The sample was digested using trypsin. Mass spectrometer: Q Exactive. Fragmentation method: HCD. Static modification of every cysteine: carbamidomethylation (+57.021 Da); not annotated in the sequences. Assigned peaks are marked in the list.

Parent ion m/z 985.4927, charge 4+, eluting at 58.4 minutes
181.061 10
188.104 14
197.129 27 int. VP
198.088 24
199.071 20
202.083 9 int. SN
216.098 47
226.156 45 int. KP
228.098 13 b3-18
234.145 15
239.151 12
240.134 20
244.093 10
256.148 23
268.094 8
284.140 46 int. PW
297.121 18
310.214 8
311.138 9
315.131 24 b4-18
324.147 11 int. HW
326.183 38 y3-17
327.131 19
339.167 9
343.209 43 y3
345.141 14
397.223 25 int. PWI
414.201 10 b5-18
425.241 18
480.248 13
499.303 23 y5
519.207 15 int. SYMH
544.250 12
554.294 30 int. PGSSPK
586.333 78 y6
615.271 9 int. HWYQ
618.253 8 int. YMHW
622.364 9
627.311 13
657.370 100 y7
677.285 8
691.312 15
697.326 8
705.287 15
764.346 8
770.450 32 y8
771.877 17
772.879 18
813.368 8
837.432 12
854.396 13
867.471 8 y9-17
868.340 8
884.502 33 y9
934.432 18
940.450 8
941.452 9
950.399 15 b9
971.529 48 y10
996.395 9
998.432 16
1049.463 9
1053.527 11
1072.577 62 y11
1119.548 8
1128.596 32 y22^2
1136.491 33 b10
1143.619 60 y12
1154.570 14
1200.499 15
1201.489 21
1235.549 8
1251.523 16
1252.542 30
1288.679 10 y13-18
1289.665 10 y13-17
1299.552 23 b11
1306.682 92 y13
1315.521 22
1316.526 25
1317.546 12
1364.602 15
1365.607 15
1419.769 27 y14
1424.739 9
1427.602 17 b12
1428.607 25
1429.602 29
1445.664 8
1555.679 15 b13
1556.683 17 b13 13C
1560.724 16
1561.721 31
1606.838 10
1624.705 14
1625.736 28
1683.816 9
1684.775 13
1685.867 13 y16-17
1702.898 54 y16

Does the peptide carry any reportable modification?
No modifications to list.

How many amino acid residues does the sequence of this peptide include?
36 residues.

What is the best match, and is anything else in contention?
ASSSVSYMHWYQQKPGSSPKPWIYATSNLASGVPAR
Confidence: 99%
Apparently also in the isolation window: NTEPVLDSDGSYFM[Oxidation]YSK (2+), giving b2 (216.098) | y2 (234.145) | b3 (345.141) | y4 (544.250) | y5 (691.312) | y8 (998.432) | y10 (1200.499) | y11 (1315.521) | y12 (1428.607)